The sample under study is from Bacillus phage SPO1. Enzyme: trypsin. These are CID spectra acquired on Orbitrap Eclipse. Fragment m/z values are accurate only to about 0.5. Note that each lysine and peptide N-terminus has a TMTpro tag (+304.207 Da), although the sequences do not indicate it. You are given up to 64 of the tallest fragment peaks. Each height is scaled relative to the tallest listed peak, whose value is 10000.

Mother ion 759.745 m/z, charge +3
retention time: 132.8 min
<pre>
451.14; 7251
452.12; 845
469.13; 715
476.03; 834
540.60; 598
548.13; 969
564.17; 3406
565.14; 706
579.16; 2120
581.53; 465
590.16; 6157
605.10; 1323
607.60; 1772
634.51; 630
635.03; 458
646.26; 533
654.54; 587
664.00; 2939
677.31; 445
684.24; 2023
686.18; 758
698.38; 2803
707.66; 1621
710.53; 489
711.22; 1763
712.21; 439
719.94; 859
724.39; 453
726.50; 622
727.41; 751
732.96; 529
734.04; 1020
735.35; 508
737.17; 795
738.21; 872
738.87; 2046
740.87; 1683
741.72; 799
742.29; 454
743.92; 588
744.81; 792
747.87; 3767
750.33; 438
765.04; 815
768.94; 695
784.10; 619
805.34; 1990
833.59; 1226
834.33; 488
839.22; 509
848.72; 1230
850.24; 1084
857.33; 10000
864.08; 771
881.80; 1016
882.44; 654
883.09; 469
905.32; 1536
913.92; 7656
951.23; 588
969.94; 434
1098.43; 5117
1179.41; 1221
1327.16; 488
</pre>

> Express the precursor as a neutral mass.
Neutral mass = 3 × (m/z − 1.00728) = 2276.213 Da.

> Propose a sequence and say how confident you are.
TEYALSEPNEQFIK
Certainty: confident, 99%

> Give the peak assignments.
{"y1": 451.14, "y2": 564.17, "y3": 711.22, "y4": 839.22, "y7": 1179.41, "y7^2": 590.16, "b5": 882.44, "b7": 1098.43, "b10^2": 719.94, "b12^2": 857.33, "b13^2": 913.92, "y9^2 or b3": 698.38, "y1 13C": 452.12, "y2 13C": 565.14, "y3 13C": 712.21}